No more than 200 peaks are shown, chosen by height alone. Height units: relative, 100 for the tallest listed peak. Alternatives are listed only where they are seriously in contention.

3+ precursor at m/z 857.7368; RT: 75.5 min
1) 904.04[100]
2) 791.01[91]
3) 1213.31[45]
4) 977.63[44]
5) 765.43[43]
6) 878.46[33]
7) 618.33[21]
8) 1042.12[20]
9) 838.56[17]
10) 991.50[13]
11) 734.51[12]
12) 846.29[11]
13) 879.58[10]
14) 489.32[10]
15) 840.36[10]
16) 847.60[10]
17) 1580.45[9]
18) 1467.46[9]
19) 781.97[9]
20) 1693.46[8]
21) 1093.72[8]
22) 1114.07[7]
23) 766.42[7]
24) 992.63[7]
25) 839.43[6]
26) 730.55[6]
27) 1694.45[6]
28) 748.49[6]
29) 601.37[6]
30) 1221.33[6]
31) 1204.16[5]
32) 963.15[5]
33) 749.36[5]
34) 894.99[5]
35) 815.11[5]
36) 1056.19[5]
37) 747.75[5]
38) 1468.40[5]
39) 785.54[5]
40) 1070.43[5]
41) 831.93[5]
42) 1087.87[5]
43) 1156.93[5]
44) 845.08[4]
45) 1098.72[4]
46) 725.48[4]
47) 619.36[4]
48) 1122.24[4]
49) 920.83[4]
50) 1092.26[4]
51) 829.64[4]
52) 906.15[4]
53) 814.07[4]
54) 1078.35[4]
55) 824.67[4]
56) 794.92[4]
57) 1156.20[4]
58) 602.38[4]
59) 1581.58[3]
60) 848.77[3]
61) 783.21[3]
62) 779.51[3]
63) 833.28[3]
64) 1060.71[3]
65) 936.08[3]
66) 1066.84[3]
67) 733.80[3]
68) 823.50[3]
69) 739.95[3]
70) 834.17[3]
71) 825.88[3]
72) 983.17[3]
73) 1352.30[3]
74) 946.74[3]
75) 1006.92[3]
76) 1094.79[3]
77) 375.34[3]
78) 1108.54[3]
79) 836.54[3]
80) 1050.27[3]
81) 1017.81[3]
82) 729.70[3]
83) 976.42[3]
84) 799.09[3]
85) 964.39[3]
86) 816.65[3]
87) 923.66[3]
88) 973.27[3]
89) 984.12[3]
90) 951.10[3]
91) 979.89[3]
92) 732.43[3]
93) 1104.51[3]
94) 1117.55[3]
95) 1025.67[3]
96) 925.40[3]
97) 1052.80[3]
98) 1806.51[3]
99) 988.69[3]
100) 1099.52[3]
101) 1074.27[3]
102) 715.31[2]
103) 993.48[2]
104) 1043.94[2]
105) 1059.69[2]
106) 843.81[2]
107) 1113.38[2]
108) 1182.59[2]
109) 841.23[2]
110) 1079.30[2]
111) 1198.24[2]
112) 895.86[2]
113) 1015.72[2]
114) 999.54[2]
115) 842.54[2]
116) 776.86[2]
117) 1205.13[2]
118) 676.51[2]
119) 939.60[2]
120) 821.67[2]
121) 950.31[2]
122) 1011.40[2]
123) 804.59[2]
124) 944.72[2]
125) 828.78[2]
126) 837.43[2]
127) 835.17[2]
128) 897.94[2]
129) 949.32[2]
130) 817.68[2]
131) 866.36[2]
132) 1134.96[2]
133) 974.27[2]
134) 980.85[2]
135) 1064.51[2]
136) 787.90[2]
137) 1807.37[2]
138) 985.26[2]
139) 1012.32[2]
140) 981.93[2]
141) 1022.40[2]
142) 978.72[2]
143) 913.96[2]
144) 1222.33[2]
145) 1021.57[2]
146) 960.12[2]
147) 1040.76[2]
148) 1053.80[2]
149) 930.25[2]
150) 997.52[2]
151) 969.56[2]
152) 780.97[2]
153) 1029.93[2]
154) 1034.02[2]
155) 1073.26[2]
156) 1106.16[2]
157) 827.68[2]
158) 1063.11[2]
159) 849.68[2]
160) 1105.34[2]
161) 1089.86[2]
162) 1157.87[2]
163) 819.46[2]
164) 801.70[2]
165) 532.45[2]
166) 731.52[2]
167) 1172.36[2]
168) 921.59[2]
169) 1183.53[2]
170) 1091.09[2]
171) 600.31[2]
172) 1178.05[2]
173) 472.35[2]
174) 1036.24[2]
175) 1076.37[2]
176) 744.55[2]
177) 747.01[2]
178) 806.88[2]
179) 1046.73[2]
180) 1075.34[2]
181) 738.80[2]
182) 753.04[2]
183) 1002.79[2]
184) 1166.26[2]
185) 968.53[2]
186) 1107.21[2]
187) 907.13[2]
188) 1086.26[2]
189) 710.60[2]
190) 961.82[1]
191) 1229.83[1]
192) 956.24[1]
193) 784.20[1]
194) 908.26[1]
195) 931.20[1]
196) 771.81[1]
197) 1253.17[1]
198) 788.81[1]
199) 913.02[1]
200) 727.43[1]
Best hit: ISQSGEDM[+15.9949]VEEMDLIIFENDLK (secure)
Mods: oxidation on M8; Calculated mass: 2570.1768 Da; Mass error: +4.6 ppm; Order taken from the database: I1-D13, D20-L21
Peak labels: 375.34 is y3 | 489.32 is y4 | 618.33 is y5 | 765.43 is y6 | 878.46 is y7 | 991.50 is y8 | 1467.46 is b13 | 734.51 is b13^2 | 1580.45 is b14 | 791.01 is b14^2 | 1693.46 is b15 | 847.60 is b15^2 | 904.04 is b16^2 | 977.63 is b17^2 | 1042.12 is b18^2 | 1213.31 is b21^2 | 846.29 is b8-H2O | 781.97 is b14-H2O^2 | 838.56 is b15-H2O^2 | 619.36 is y5+i | 766.42 is y6+i | 879.58 is y7+i | 992.63 is y8+i | 1468.40 is b13+i | 1581.58 is b14+i | 1694.45 is b15+i

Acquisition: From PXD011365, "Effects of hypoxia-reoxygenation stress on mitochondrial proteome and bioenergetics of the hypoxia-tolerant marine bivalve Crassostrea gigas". The sample material stems from Magallana gigas. Conditions of this sample: material: gill mitochondria. Peptides were generated by digestion with trypsin. Precursors were fragmented using CID. Expect fragment mass errors of up to 0.5 m/z.